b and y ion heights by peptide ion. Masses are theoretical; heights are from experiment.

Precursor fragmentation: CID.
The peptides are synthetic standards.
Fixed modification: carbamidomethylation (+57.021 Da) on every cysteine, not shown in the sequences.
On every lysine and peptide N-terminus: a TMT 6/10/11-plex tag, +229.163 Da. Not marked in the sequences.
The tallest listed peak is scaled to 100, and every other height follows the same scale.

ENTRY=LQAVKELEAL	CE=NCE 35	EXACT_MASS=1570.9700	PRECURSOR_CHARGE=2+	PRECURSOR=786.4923
|Mass|RA|Ion|
|:-:|:-:|:-:|
|343.254|6|b1+|
|471.313|6|b2+|
|499.842|8|b5++|
|542.350|6|b3+|
|564.363|17|b6++|
|620.905|28|b7++|
|641.418|6|b4+|
|685.426|100|b8++|
|720.945|60|b9++|
|931.566|7|y6+|
|998.676|1|b5+|
|1030.635|4|y7+|
|1101.672|5|y8+|
|1127.719|1|b6+|
|1229.730|7|y9+|

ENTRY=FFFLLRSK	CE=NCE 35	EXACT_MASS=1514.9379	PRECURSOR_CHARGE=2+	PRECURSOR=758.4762
|Mass|RA|Ion|
|:-:|:-:|:-:|
|376.276|62|y1+|
|377.239|58|b1+|
|423.292|6|y5++|
|463.308|45|y2+|
|496.826|9|y6++|
|524.307|66|b2+|
|527.326|17|b6++|
|570.361|28|y7++|
|619.409|30|y3+|
|671.375|100|b3+|
|732.493|40|y4+|
|784.460|47|b4+|
|845.577|40|y5+|
|897.544|34|b5+|
|992.645|51|y6+|
|1053.645|28|b6+|
|1139.714|75|y7+|
|1140.677|47|b7+|

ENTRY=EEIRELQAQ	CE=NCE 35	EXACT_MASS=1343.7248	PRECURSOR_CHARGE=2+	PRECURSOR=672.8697
|Mass|RA|Ion|
|:-:|:-:|:-:|
|218.114|4|y2+|
|346.172|2|y3+|
|359.213|15|b1+|
|379.224|6|b4++|
|429.246|1|y7++|
|443.745|17|b5++|
|459.256|3|y4+|
|488.255|52|b2+|
|493.767|1|y8++|
|500.287|13|b6++|
|564.317|96|b7++|
|588.299|4|y5+|
|599.835|100|b8++|
|601.339|31|b3+|
|744.400|9|y6+|
|757.441|6|b4+|
|857.484|46|y7+|
|886.483|16|b5+|
|986.527|17|y8+|
|999.567|9|b6+|
|1127.626|14|b7+|
|1198.663|13|b8+|

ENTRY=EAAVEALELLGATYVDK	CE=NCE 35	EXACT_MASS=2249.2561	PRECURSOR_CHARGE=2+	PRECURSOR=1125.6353
|Mass|RA|Ion|
|:-:|:-:|:-:|
|376.276|25|y1+|
|430.250|10|b2+|
|501.287|4|b3+|
|590.371|2|y3+|
|600.355|17|b4+|
|669.379|4|y10++|
|729.398|20|b5+|
|753.434|18|y4+|
|800.435|65|b6+|
|854.482|43|y5+|
|913.519|12|b7+|
|925.519|12|y6+|
|946.533|7|y16++|
|982.541|100|y7+|
|1042.562|56|b8+|
|1095.625|55|y8+|
|1155.646|54|b9+|
|1208.709|7|y9+|
|1268.730|79|b10+|
|1325.751|32|b11+|
|1337.751|44|y10+|
|1396.788|30|b12+|
|1450.835|7|y11+|
|1497.836|18|b13+|
|1521.873|5|y12+|
|1650.915|30|y13+|
|1749.984|14|y14+|
|1759.968|13|b15+|
|1821.021|6|y15+|
|1874.995|23|b16+|

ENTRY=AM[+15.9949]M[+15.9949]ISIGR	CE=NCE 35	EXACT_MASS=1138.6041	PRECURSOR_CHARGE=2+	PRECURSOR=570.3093
|Mass|RA|Ion|
|:-:|:-:|:-:|
|175.119|36|y1+|
|216.632|27|y4++|
|232.140|18|y2+|
|273.174|27|y5++|
|301.207|55|b1+|
|345.224|45|y3+|
|420.209|18|y7++|
|432.257|73|y4+|
|448.243|36|b2+|
|545.341|45|y5+|
|595.278|45|b3+|
|692.376|18|y6+|
|708.362|73|b4+|
|795.394|64|b5+|
|839.411|45|y7+|
|908.478|82|b6+|
|965.500|100|b7+|

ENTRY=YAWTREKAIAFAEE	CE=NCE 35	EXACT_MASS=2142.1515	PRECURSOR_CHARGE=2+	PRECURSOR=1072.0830
|Mass|RA|Ion|
|:-:|:-:|:-:|
|393.234|5|b1+|
|464.271|6|b2+|
|650.350|4|b3+|
|696.888|1|y10++|
|697.403|16|b7++|
|732.922|19|b8++|
|747.412|2|y11++|
|751.398|2|b4+|
|789.464|56|b9++|
|824.982|70|b10++|
|840.451|2|y12++|
|898.517|79|b11++|
|907.499|6|b5+|
|934.035|67|b12++|
|998.556|100|b13++|
|1036.541|10|b6+|
|1107.625|9|y8+|
|1236.667|4|y9+|
|1392.768|2|y10+|
|1393.799|5|b7+|
|1464.836|3|b8+|
|1493.816|3|y11+|
|1577.920|3|b9+|
|1648.958|2|b10+|
|1679.895|2|y12+|
|1750.932|3|y13+|

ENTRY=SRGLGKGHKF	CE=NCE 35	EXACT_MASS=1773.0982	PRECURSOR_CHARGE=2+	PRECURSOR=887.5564
|Mass|RA|Ion|
|:-:|:-:|:-:|
|317.202|1|b1+|
|473.303|6|b2+|
|523.344|14|y2+|
|530.325|2|b3+|
|537.845|2|y5++|
|622.898|2|y7++|
|626.388|7|b8++|
|643.409|3|b4+|
|651.408|5|y8++|
|660.403|13|y3+|
|700.430|4|b5+|
|717.424|21|y4+|
|729.459|16|y9++|
|805.017|100|b9++|
|1057.688|9|b6+|
|1074.682|5|y5+|
|1114.710|10|b7+|
|1131.704|8|y6+|
|1251.769|19|b8+|
|1301.809|19|y8+|